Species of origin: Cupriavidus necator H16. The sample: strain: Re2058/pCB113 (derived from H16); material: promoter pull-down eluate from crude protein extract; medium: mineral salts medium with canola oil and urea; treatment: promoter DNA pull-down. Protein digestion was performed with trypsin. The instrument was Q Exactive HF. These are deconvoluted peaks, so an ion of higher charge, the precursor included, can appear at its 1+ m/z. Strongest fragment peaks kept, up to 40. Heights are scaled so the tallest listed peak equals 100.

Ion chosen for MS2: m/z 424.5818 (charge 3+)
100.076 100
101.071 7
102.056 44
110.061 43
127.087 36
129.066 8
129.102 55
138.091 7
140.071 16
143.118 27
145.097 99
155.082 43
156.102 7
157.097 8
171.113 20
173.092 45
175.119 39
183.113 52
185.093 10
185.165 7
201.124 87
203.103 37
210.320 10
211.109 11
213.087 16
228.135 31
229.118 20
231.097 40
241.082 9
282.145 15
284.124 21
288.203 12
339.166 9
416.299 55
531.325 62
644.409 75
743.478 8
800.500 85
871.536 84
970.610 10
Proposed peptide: ATEVAGVIDKIR
Certainty: 99%
Formula: C55H98N16O18
Matched intensity: 77%
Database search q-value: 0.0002
From protein: H-NS histone family protein (H16_B2256, Q0JYY6)
Residues: 23-34
Observed mass: 1270.724 Da
Ions assigned:
mz,ion
101.071,internal AG-CO
102.056,immonium E
129.066,internal AG
129.102,internal GV-CO
143.118,internal VA-CO
145.097,a2
155.082,b2-H2O
157.097,internal GV
171.113,internal VA
173.092,b2
175.119,y1
201.124,internal EV-CO
203.103,internal TE-CO
211.109,internal EV-H2O
213.087,internal TE-H2O
228.135,internal VAG
229.118,internal EV
231.097,internal TE
284.124,b3-H2O
288.203,y2
416.299,y3
531.325,y4
644.409,y5
743.478,y6
800.500,y7
871.536,y8
970.610,y9